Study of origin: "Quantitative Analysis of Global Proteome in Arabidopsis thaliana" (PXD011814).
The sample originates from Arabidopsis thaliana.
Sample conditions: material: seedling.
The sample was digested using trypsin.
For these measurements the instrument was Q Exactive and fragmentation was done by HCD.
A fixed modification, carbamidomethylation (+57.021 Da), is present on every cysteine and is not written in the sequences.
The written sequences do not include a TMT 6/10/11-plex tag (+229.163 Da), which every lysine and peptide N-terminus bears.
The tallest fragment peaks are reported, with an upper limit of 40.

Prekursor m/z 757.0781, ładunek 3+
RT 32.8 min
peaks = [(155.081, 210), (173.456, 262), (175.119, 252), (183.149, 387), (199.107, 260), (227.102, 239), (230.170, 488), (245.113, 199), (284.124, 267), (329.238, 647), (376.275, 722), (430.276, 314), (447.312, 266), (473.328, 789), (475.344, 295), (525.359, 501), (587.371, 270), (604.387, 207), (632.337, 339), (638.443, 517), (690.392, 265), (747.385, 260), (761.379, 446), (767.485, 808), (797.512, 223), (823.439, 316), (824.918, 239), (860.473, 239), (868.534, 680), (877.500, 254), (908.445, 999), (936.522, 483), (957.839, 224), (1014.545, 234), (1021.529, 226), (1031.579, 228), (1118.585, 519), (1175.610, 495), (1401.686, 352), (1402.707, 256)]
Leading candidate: VPVLETPEGPIFESN[Deamidated]AIAR [98%]
Modifications: deamidation on N15 | Elemental formula: C100[13C]4H166N23[15N]O32 | Calculated monoisotopic mass: 2268.2205 Da | Precursor mass error: -3.5 ppm | Explained intensity: 56% | Neutral mass: 2268.212 Da
Peak identities: 908.45 [y8], 767.49 [b5], 868.53 [b6], 329.24 [b1], 1118.59 [y10], 638.44 [b4], 525.36 [b3], 1175.61 [y11], 230.17 [whole tag], 761.38 [y7], 1401.69 [y13], 632.34 [y6], 430.28 [y4], 284.12 [PEG internal], 199.11 [TP internal], 175.12 [y1], 227.10 [PE internal], 1021.53 [y9], 155.08 [GP internal]